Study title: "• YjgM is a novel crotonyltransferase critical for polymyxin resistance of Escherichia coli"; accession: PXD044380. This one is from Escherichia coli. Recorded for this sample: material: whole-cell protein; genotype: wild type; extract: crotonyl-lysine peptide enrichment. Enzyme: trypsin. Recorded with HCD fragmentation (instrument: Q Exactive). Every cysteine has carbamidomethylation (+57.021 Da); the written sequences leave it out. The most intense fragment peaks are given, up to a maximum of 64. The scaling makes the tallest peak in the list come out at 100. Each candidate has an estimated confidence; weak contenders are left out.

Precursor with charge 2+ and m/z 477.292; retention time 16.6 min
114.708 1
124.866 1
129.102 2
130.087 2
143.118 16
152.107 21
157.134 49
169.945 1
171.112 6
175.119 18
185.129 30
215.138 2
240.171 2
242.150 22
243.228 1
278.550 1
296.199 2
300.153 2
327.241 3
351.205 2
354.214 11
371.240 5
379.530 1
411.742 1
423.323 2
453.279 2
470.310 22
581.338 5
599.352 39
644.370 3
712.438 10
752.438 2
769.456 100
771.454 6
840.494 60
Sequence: IAGLEVK[Crotonyl]R, probability 0.99
Calculated mass: 952.5706 Da
Taxon: Escherichia coli
Identified fragments:
114.708 1 none
124.866 1 none
129.102 2 none
130.087 2 none
143.118 16 internal GL-CO
152.107 21 none
157.134 49 a_2+
169.945 1 none
171.112 6 internal GL
175.119 18 y_1+
185.129 30 b_2+
215.138 2 none
240.171 2 none
242.150 22 b_3+
243.228 1 none
278.550 1 none
296.199 2 internal VK[Crotonyl]
300.153 2 internal GLE
327.241 3 none
351.205 2 none
354.214 11 y_2-NH3+
371.240 5 y_2+
379.530 1 none
411.742 1 y_7-H2O++
423.323 2 none
453.279 2 y_3-NH3+
470.310 22 y_3+
581.338 5 y_4-H2O+
599.352 39 y_4+
644.370 3 none
712.438 10 y_5+
752.438 2 y_6-NH3+
769.456 100 y_6+
771.454 6 none
840.494 60 y_7+